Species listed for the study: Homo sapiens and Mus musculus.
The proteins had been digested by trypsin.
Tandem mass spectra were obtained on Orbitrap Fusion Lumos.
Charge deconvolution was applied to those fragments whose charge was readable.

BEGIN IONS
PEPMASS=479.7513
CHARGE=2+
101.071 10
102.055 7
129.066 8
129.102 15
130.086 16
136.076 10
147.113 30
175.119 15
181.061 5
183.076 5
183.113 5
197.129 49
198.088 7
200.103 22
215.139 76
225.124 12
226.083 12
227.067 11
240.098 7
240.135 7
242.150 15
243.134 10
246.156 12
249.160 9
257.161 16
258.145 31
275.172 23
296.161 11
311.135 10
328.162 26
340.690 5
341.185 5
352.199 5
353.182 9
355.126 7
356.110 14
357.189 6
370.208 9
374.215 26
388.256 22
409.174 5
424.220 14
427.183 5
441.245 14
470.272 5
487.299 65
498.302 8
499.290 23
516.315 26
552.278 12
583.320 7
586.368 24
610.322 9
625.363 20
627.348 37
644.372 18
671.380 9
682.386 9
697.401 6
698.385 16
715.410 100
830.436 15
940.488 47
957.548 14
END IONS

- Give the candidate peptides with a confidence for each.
    QDEVLQAR [99%]

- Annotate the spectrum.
  y6 (715.41) | y4 (487.30) | y3 (374.22) | y5 (586.37) | y6-NH3 (698.39) | y7 (830.44) | y1 (175.12) | b3-NH3 (356.11) | y2 (246.16) | b2-H2O (226.08) | b2-NH3 (227.07) | a1 (101.07) | b3-H2O (355.13) | E immonium (102.06) | y6-H2O (697.40) | y3-NH3 (357.19) | y4-NH3 (470.27)

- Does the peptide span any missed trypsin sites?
  None present.

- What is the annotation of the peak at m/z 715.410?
  m/z 715.410 is due to y6, that is, the last 6 residues (EVLQAR), charge 1+.

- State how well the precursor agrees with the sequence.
  Expected m/z 479.7513; deviation +0.1 ppm.